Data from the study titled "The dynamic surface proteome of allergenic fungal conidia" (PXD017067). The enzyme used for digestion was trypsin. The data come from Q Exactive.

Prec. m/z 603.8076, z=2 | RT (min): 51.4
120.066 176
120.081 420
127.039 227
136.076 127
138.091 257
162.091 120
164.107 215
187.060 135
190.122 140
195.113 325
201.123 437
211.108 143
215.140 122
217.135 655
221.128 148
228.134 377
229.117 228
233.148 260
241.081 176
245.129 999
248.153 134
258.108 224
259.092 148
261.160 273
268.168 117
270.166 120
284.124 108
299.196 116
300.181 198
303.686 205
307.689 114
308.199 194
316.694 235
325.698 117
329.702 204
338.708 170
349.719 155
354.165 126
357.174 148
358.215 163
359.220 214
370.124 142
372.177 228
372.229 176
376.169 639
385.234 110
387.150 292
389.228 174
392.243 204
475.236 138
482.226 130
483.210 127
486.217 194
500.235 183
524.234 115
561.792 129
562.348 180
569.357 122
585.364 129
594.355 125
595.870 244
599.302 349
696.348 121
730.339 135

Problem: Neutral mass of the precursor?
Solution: The neutral mass is 1205.601 Da, from (m/z − 1.00728) × 2.

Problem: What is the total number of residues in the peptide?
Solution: Its length is 10 residues.

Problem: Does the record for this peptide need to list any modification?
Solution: No, nothing to report.

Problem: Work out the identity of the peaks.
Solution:
y1 120.066
immonium F 120.081
b2-NH3 211.108
y2-H2O 215.140
b2 228.134
y2 233.148
b3 357.174
b4 486.217
b5 599.302
b6 696.348

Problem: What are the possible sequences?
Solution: VQEELPFMIT (confident, 99%)

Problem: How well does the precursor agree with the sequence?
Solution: Theoretical m/z 603.8074; mass error +0.4 ppm.

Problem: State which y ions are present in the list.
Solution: y1 and y2.

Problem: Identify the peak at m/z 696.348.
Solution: Peak m/z 696.348 -> b6: the first 6 residues (VQEELP), charge 1+.

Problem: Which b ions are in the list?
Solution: b2, b3, b4, b5 and b6.